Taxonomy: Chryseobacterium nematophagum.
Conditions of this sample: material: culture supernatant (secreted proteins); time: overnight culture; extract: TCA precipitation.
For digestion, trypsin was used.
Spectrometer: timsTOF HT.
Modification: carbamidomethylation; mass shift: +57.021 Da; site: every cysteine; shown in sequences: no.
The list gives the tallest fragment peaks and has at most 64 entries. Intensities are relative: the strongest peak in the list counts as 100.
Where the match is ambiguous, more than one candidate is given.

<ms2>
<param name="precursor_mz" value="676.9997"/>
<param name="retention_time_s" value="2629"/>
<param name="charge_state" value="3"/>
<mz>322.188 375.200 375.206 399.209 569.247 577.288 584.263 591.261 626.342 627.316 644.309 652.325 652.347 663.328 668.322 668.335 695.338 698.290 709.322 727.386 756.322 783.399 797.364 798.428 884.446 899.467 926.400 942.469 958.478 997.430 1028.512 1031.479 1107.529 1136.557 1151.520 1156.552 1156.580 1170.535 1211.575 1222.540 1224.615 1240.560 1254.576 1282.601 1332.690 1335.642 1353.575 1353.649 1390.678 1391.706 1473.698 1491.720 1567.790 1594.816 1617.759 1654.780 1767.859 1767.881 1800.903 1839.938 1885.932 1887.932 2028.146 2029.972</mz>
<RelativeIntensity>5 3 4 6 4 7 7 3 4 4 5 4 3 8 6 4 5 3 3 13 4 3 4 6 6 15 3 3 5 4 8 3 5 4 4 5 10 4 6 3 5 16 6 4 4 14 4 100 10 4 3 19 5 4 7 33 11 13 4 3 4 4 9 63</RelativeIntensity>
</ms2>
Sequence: NFIYTSFQETATNISHR (0.99)
PTMs: none; Precursor error: +3.5 ppm; Matched intensity: 28%; Cleavages seen: 12 of 16; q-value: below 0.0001; Taxon: Chryseobacterium nematophagum; Observed mass: 2027.977 Da
Assignments:
b3: 375.200
y3: 399.209
y5: 626.342
y11++: 652.325
b6-NH3: 709.322
y6: 727.386
y7: 798.428
y15++: 884.446
y8: 899.467
y9: 1028.512
y10: 1156.580
y12: 1390.678
y13-H2O: 1473.698
y13: 1491.720
y14: 1654.780
y15: 1767.859